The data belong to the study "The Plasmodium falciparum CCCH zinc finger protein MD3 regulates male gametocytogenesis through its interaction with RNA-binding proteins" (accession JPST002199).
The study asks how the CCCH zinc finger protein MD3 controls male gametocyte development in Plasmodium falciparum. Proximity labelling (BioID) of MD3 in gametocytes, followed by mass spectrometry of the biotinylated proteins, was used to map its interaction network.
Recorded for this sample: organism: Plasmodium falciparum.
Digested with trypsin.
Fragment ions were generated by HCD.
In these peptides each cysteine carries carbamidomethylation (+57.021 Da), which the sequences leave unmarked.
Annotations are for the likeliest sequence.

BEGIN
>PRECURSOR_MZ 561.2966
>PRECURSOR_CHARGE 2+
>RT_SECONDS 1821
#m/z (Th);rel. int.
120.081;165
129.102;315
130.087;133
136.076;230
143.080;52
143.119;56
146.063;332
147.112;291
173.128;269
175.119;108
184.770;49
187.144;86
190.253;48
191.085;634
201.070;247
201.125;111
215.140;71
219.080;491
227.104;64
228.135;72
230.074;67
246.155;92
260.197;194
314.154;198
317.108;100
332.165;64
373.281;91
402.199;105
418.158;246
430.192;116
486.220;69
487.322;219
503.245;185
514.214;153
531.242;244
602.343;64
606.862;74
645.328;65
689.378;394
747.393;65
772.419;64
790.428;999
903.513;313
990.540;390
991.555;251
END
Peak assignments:
y1 +K: 147.112
y2 +L: 260.197
y3 +I: 373.281
y4 +N: 487.322
y5 +D: 602.343
y6 +S: 689.378
y7 +T: 790.428
y8 +I: 903.513
y9 +S: 990.540
b2 +MS: 219.080
b3 +I: 332.165
y1-H2O: 129.102
y1-NH3: 130.087
y7-H2O: 772.419
b2-H2O: 201.070
b3-H2O: 314.154
a2: 191.085
internal-SI-CO: 173.128
internal-IT-CO: 187.144
internal-SI: 201.125
internal-IT: 215.140
internal-NI: 228.135
internal-SDN: 317.108
internal-TSDN: 418.158
internal-SDNI: 430.192
Putative peptide: MSITSDNILK
Probability: 0.99